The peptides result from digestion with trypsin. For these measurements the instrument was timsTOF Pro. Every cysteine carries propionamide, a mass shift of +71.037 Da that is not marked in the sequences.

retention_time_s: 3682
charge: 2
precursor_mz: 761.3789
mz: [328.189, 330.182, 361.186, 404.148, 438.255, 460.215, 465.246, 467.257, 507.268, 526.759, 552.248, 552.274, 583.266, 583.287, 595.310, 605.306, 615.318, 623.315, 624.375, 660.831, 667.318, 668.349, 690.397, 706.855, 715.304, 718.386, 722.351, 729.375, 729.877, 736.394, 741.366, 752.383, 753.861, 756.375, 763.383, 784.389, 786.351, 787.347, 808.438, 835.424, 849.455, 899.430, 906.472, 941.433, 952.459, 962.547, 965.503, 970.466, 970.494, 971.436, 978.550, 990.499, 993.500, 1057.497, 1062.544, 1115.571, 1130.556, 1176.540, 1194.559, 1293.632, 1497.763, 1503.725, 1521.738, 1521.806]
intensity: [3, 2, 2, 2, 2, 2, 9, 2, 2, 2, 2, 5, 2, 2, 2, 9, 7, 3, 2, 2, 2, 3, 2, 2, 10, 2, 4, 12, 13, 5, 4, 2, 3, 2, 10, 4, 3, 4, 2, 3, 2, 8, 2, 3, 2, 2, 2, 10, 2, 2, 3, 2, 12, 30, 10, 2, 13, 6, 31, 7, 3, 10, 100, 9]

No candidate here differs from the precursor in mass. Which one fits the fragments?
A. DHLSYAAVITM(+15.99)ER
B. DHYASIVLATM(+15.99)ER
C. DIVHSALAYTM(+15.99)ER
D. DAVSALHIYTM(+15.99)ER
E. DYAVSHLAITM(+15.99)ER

Answer: C (DIVHSALAYTM(+15.99)ER).

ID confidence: firm
Peaks accounted for: 552.248: y_4, 715.304: y_5, 786.351: y_6, 899.430: y_7, 970.466: y_8, 1057.497: y_9, 1194.559: y_10, 1293.632: y_11, 328.189: b_3, 465.246: b_4, 552.274: b_5, 623.315: b_6, 736.394: b_7, 970.494: b_9, 722.351: y_6-64, 906.472: y_8-64, 952.459: y_8-18, 993.500: y_9-64, 1130.556: y_10-64, 1176.540: y_10-18, 605.306: b_6-18, 718.386: b_7-18, 729.375: p-64^2, 1521.738: p, 729.877: p-64^2 iso1